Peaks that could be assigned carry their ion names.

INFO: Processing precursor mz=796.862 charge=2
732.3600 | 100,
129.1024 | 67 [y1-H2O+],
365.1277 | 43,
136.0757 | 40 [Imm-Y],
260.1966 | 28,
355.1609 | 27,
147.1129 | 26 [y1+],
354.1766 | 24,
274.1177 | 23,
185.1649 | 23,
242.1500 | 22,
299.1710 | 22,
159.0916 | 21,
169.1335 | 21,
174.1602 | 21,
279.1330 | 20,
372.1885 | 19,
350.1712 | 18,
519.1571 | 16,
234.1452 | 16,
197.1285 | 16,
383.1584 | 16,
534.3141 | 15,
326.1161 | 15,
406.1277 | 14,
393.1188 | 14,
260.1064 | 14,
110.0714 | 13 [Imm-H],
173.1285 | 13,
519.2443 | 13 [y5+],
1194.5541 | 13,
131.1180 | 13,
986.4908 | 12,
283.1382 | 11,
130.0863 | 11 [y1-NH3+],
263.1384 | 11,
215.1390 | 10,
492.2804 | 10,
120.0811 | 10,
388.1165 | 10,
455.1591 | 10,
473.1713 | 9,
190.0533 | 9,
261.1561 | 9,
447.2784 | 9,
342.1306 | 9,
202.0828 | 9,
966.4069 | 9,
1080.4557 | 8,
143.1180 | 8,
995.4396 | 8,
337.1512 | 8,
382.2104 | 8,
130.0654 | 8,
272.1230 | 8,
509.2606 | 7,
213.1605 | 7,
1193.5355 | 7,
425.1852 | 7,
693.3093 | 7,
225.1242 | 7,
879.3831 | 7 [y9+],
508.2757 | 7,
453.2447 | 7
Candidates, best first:
* KGHYEVTGSDDEAGK | 0.60
* something else | 0.40

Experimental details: Species of origin: Mus musculus. Sample conditions: material: testis; genotype: wild type; time: adult; extract: immunoprecipitate. The protease used was trypsin. Spectrometer: Q Exactive. Multiply charged fragments may be listed at their singly charged m/z, since the data were charge-deconvoluted.